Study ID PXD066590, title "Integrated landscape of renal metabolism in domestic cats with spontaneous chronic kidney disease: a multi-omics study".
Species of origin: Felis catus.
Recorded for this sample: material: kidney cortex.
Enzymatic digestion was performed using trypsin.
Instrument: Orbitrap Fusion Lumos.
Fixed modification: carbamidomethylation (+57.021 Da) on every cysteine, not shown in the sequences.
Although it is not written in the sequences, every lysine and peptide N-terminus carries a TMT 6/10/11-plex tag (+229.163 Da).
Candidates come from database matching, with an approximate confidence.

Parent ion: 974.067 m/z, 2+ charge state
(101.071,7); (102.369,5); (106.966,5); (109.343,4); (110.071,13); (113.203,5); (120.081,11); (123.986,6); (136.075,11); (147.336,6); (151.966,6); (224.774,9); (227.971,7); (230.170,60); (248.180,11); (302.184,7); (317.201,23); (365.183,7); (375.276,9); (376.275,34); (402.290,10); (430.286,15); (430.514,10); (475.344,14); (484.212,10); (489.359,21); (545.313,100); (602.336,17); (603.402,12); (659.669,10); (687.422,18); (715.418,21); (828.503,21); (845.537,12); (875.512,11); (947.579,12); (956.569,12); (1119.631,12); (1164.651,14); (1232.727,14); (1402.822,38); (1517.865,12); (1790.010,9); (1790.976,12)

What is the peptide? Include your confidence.
SIN(+0.98)GILFPGGSANLK (very high, 99%)

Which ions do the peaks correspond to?
120.081 -> F immonium, 230.170 -> whole tag, 317.201 -> b1, 376.275 -> y1, 402.290 -> a2, 430.286 -> b2, 484.212 -> int. PGGSAN, 489.359 -> y2, 545.313 -> b3, 602.336 -> b4, 603.402 -> y3, 687.422 -> a5, 715.418 -> b5, 828.503 -> b6, 875.512 -> y7, 1119.631 -> y9, 1232.727 -> y10, 1402.822 -> y12, 1517.865 -> y13

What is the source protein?
folate gamma-glutamyl hydrolase (GGH, A0ABI7WHL4), residues 88 to 102.

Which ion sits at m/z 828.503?
The m/z 828.503 peak is b6, meaning the first 6 residues (SINGIL), charge 1+.